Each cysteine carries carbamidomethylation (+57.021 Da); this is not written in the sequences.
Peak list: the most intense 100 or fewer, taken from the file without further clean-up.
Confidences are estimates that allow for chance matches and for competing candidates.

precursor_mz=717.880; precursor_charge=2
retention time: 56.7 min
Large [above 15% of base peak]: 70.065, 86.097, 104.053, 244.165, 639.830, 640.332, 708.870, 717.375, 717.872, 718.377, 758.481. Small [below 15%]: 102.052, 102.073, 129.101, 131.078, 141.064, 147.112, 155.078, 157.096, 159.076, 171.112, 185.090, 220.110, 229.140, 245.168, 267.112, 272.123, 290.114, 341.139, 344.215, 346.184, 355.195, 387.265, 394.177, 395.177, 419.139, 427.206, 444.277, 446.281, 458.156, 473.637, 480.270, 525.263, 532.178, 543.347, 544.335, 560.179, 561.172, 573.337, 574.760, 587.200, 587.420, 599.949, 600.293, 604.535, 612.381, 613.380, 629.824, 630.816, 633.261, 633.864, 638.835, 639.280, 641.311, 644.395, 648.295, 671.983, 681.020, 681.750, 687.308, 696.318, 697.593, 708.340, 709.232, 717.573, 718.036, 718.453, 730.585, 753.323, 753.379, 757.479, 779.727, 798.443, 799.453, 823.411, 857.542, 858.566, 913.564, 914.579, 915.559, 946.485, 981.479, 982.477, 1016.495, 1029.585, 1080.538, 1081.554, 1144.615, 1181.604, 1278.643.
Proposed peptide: GVPTVEVDLYTNK (0.99)
Modified residues: none
Molecular formula: C64H103N15O22
Monoisotopic mass: 1433.7402 Da
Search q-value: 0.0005
Source protein: phosphopyruvate hydratase (L484_022084, W9SDX6)
Neutral mass: 1433.745 Da
Residues the ladder does not order: G1-V2, E6-V7, D8-L9, Y10-N12
Peak annotations: imm. P = 70.065, imm. L/I = 86.097, a2+ = 129.101, y1+ = 147.112, b2+ = 157.096, b4+ = 355.195, y4+ = 525.263, y11-H2O++ = 630.816, y11++ = 639.830, y11++ iso1 = 640.332, int. PTVEVD = 641.311, prec-H2O++ = 708.870, prec++ = 717.872, prec++ iso1 = 718.377, y6+ = 753.379, y8+ = 981.479, y8+ iso1 = 982.477, y9+ = 1080.538, y10+ = 1181.604, y11+ = 1278.643
Probably mixed in: ASMDNGVLTVTVPK, 2+, precursor 716.38. Ions: b2+ = 159.076, y2+ = 244.165, b3+ = 290.114, y4+ = 444.277, y5+ = 543.347, y6+ = 644.395, y7+ = 757.479, y9+ = 913.564

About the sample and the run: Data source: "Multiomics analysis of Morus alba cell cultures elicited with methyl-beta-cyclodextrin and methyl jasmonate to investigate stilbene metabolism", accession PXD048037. Origin (species): Morus alba. Experimental condition: material: suspension culture cells; extract: total protein, phenol extraction, tryptic digest; treatment: control (unelicited); time: 24 h. Proteolysis: trypsin. Mass spectrometer 6550 iFunnel Q-TOF LC/MS, fragmentation CID.